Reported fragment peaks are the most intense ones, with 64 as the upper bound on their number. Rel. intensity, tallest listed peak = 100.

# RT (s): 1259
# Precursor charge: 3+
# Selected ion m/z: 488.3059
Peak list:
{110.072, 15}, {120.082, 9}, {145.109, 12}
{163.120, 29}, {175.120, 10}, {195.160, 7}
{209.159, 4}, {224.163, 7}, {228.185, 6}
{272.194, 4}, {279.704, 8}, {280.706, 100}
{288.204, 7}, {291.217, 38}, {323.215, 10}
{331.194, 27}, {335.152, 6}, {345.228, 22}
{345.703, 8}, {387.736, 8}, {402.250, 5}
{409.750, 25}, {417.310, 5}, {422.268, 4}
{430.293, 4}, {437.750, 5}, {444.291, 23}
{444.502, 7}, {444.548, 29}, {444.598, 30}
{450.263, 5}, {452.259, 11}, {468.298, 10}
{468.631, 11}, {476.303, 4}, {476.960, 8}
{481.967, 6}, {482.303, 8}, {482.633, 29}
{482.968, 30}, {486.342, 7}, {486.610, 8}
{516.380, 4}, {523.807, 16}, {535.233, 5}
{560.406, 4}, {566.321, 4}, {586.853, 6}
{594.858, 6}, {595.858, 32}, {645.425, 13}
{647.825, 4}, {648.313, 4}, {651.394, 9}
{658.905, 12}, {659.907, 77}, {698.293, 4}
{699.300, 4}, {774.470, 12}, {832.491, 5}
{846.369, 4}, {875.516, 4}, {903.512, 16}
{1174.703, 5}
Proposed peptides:
  (itraq4)-K(itraq4)VEEELRK(itraq4) (near certain)
Modifications: an iTRAQ 4-plex tag on the N-terminus, an iTRAQ 4-plex tag on K1 and an iTRAQ 4-plex tag on K8
Elemental formula: C56[13C]9H115N16[15N]3O18
Calculated mass: 1461.8880 Da
Explained intensity: 46%
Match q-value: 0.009
Species: Homo sapiens
Precursor neutral mass: 1461.896 Da
Residues whose order the peaks leave open: none
Marked peaks: 280.706 -> y3^2; 291.217 -> y1; 482.968 -> precursor-NH3^3 M+1; 482.633 -> precursor-NH3^3; 409.750 -> y5^2; 345.228 -> y4^2; 523.807 -> y7^2; 903.512 -> b5; 645.425 -> b3; 774.470 -> b4; 145.109 -> tag ion; 452.259 -> b5^2; 323.215 -> b3^2; 482.303 -> precursor-H2O^3; 387.736 -> b4^2; 224.163 -> y2^2; 586.853 -> b7^2; 417.310 -> b1; 209.159 -> b1^2; 430.293 -> y2-NH3; 875.516 -> a5; 516.380 -> b2; 272.194 -> y3-NH3^2; 560.406 -> y3

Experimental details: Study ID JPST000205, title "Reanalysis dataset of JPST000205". The sample is from Homo sapiens. Proteolysis: trypsin. Acquisition was done on LTQ Orbitrap Velos.